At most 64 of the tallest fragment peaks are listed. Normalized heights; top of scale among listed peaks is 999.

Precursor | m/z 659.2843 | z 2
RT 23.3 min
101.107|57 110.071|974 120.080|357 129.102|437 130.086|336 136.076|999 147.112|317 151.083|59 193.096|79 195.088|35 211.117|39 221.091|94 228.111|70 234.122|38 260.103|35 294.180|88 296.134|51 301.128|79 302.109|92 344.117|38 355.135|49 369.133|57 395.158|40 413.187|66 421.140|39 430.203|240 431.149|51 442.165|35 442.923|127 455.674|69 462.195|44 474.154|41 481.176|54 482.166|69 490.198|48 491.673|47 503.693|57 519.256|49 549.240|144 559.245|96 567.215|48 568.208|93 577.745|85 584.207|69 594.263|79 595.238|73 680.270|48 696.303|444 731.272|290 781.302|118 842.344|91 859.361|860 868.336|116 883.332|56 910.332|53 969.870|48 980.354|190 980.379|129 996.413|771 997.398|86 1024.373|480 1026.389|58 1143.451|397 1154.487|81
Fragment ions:
y1+	147.112
y2+	294.180
y4+	559.245
y5+	696.303
y6+	859.361
y7+	996.413
y8++	549.240
y9+	1154.487
y9++	577.745
b2+	221.091
b7+	910.332
b7++	455.674
b8+	1024.373
y1-H2O+	129.102
y1-NH3+	130.086
y6-NH3+	842.344
y7-NH3++	490.198
b8-H2O++	503.693
a2+	193.096
internal-GTH	296.134
internal-HY	301.128
imm. K	101.107
imm. H	110.071
imm. F	120.080
imm. Y	136.076
Top candidate: YGTHYHENFK with a sodium ion in place of a proton (+21.982 Da); the site is not settled
Match confidence: strong

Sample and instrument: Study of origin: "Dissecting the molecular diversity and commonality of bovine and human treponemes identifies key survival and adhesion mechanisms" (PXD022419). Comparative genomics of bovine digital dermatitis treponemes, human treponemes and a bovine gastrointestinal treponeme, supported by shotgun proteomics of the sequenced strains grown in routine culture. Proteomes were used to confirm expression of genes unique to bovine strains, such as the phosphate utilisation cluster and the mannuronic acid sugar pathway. Recorded for this sample: material: cell pellet. The protein sample was treated with trypsin for digestion. The measurements were made on Q Exactive.